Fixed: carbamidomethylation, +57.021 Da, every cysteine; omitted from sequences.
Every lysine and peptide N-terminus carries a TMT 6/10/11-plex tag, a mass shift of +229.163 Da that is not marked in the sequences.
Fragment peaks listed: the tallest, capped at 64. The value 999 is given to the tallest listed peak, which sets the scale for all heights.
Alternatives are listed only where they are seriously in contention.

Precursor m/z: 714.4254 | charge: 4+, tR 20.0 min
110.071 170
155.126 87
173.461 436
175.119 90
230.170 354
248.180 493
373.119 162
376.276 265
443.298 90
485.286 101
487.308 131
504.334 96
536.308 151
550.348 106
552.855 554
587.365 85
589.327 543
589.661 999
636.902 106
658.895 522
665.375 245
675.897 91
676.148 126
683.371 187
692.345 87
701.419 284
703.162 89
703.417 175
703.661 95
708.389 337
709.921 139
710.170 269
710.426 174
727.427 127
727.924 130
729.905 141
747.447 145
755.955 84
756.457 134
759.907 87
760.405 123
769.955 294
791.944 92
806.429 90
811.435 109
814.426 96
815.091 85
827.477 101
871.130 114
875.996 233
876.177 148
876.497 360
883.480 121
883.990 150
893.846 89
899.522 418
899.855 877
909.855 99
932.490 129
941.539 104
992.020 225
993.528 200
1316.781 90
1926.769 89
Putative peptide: DTGIKVTVEHPDKLEEK
Match confidence: 99%
Elemental formula: C116[13C]16H220N26[15N]4O38 | Intensity explained: 37% | Cleavages seen: 8 of 16 | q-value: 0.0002 | Protein: Maltose/maltodextrin-binding periplasmic protein (malE, P0AEX9) | Order taken from the database: D1-K5, V6-T7, P11-D12, L14-E16
Fragment matches:
110.071 170 imm. H
155.126 87 unassigned
173.461 436 unassigned
175.119 90 unassigned
230.170 354 whole tag
248.180 493 unassigned
373.119 162 unassigned
376.276 265 y(1)
443.298 90 unassigned
485.286 101 y(8)^3+
487.308 131 b(5)^2+
504.334 96 unassigned
536.308 151 unassigned
550.348 106 unassigned
552.855 554 y(5)^2+
587.365 85 b(7)^2+
589.327 543 unassigned
589.661 999 unassigned
636.902 106 b(8)^2+
658.895 522 y(7)^2+
665.375 245 unassigned
675.897 91 unassigned
676.148 126 unassigned
683.371 187 unassigned
692.345 87 unassigned
701.419 284 b(9)^2+
703.162 89 unassigned
703.417 175 b(13)^3+
703.661 95 unassigned
708.389 337 unassigned
709.921 139 p-18^4+
710.170 269 p-17^4+
710.426 174 p-17^4+ isotope
727.427 127 y(8)^2+
727.924 130 y(8)^2+ isotope
729.905 141 unassigned
747.447 145 y(4)
755.955 84 unassigned
756.457 134 unassigned
759.907 87 unassigned
760.405 123 unassigned
769.955 294 b(10)^2+
791.944 92 y(9)^2+
806.429 90 unassigned
811.435 109 unassigned
814.426 96 unassigned
815.091 85 unassigned
827.477 101 unassigned
871.130 114 unassigned
875.996 233 b(12)^2+
876.177 148 unassigned
876.497 360 b(12)^2+ isotope
883.480 121 unassigned
883.990 150 unassigned
893.846 89 unassigned
899.522 418 unassigned
899.855 877 unassigned
909.855 99 unassigned
932.490 129 unassigned
941.539 104 y(12)^2+
992.020 225 unassigned
993.528 200 unassigned
1316.781 90 y(7)
1926.769 89 unassigned

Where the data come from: The analysed material came from Homo sapiens. Sperm proteins digested with trypsin; label-free LC-MS/MS proteomics and analysis of lysine modifications (trimethyl, butyryl, propionyl, malonyl). Sample conditions: material: sperm from semen; clinical group: normal. The protein sample was treated with trypsin for digestion. MS/MS on Orbitrap Fusion, fragmentation by HCD.